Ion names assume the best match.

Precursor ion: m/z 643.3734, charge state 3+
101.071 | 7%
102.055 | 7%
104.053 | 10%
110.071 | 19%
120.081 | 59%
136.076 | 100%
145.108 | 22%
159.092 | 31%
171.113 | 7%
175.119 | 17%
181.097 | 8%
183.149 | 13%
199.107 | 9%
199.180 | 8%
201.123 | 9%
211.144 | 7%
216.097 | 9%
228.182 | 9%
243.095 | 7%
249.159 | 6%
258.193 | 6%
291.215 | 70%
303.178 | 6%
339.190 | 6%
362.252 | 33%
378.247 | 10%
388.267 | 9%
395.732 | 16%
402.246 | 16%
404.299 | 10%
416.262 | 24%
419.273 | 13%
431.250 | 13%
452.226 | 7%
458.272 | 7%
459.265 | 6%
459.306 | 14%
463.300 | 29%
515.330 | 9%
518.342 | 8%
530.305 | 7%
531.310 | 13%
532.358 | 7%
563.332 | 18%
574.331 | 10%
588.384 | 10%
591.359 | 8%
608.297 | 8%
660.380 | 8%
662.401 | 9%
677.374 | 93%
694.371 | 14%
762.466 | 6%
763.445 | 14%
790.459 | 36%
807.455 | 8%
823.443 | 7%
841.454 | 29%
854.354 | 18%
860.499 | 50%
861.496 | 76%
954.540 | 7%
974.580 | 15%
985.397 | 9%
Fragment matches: {"291.215": "y1 +K(itraq4)", "362.252": "y2 +A", "463.300": "y3 +T", "591.359": "y4 +Q", "841.454": "y6 +YS", "954.540": "y7 +L", "303.178": "b2 +(itraq4)-SA", "416.262": "b3 +L", "563.332": "b4 +F", "677.374": "b5 +N", "790.459": "b6 +L", "861.496": "b7 +A", "974.580": "b8 +L", "574.331": "y4-NH3", "660.380": "y5-H2O", "823.443": "y6-H2O", "388.267": "a3", "762.466": "a6", "216.097": "internal SQ", "101.071": "Q immonium", "120.081": "F immonium", "136.076": "Y immonium", "145.108": "whole tag"}
First choice: (itraq4)-SALFNLALLYSQTAK(itraq4)
Estimated confidence: firm, 99%
Mods: an iTRAQ 4-plex tag on the N-terminus and an iTRAQ 4-plex tag on K15; Elemental formula: C84[13C]6H146N20[15N]2O24; Precursor error: -2.0 ppm; Share of listed intensity explained: 59%; Bond coverage: 12 of 14; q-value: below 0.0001; Organism: Mus musculus; Neutral mass: 1927.098 Da; Stretches of unproven order: S1-A2, Y10-S11

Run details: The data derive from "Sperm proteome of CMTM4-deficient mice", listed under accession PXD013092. In terms of species, the sample is from Mus musculus. Sample details: material: sperm; itraq mix: Cmtm4 knockout and wild type. Protease: trypsin. Instrument: Q Exactive.